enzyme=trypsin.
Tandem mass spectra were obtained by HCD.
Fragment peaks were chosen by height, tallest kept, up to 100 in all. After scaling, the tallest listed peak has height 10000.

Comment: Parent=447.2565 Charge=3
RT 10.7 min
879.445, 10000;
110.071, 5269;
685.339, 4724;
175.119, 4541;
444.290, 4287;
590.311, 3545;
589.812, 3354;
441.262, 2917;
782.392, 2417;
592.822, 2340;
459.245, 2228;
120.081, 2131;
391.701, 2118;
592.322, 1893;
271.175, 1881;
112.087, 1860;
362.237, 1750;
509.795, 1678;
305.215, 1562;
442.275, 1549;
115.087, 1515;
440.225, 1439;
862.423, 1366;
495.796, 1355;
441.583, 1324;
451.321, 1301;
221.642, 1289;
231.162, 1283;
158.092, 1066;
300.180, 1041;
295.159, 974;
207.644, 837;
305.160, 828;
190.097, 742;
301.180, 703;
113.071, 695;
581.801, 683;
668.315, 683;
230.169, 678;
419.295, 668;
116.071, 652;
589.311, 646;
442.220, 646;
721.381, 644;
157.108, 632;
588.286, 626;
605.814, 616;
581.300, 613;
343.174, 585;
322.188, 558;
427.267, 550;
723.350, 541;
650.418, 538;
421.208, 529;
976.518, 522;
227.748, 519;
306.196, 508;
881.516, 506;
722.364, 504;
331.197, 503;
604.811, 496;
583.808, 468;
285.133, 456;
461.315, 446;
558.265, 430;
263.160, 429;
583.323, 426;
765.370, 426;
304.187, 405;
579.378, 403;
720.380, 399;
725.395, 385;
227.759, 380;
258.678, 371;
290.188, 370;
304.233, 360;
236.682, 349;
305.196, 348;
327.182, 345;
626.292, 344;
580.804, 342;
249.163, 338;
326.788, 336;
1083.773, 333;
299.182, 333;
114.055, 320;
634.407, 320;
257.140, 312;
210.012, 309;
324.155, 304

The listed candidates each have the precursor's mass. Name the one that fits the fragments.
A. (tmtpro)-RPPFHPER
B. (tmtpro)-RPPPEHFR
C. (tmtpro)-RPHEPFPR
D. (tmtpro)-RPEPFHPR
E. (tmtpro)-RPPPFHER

The answer is (tmtpro)-RPPPEHFR, option B. b and y ion matches: 10 for A, 16 for B, 8 for C, 9 for D and 11 for E.

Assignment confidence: very high
Fragment ions: {"110.071": "imm. H", "112.087": "imm. R-NH3", "120.081": "imm. F", "157.108": "y(1)-H2O+", "158.092": "y(1)-NH3+", "175.119": "y(1)+", "231.162": "b(1)++", "257.140": "int. HF-CO", "271.175": "b(2)-NH3++", "285.133": "int. HF", "305.160": "y(2)-NH3+", "305.215": "intact tag", "322.188": "y(2)+", "324.155": "int. PPE", "343.174": "y(5)++", "391.701": "y(6)++", "421.208": "int. PPPE", "440.225": "y(7)++", "441.262": "b(5)++", "441.583": "prec-NH3+++", "442.220": "y(3)-NH3+", "459.245": "y(3)+", "461.315": "b(1)+", "509.795": "b(6)++", "558.265": "int. PPPEH", "583.323": "b(7)++", "588.286": "y(4)+", "668.315": "y(5)-NH3+", "685.339": "y(5)+", "765.370": "y(6)-NH3+", "782.392": "y(6)+", "862.423": "y(7)-NH3+", "879.445": "y(7)+", "881.516": "b(5)+"}